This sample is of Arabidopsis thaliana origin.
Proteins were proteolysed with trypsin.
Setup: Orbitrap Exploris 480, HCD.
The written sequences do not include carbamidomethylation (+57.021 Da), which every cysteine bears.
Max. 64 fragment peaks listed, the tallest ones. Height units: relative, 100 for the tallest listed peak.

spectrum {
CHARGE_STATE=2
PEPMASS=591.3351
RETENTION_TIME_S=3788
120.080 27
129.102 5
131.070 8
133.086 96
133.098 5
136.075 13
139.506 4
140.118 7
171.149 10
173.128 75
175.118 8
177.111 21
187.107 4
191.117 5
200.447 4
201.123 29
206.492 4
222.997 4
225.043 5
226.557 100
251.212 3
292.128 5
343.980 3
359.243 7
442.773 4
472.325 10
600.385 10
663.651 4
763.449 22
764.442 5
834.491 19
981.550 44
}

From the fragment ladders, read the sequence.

Precursor record: m/z 591.3351 | charge 2+ | neutral mass 1180.656 Da.

Starting from water plus a proton (19.018), the y series reads from the C-terminus:
y1 175.118: +156.100 = R
y3 359.243: +184.125 = tentatively A + L/I, order unknown
y4 472.325: +113.082 = L/I
y5 600.385: +128.060 = Q
y6 763.449: +163.064 = Y
y7 834.491: +71.042 = A
y8 981.550: +147.059 = F
What remains between the final y ion and the whole peptide (MH+)? 200.11 = tentatively L/I + S, or T + V, order unknown

Reading, N- to C-terminus: <200.11>FAYQL<184.125>R (unresolved stretches are given as masses). Mass does not tell L from I, so L stands for either.

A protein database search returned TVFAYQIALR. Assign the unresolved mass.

The gap of 200.11 is TV, calculated 200.116.
The gap of 184.125 is AL, calculated 184.121.
Its calculated mass is 1180.660 Da, and the precursor gives 1180.656.

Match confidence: 99%
Explained peaks: 120.080 imm. F; 136.075 imm. Y; 173.128 a2+; 175.118 y1+; 201.123 b2+; 292.128 internal YQ; 359.243 y3+; 472.325 y4+; 600.385 y5+; 763.449 y6+; 834.491 y7+; 981.550 y8+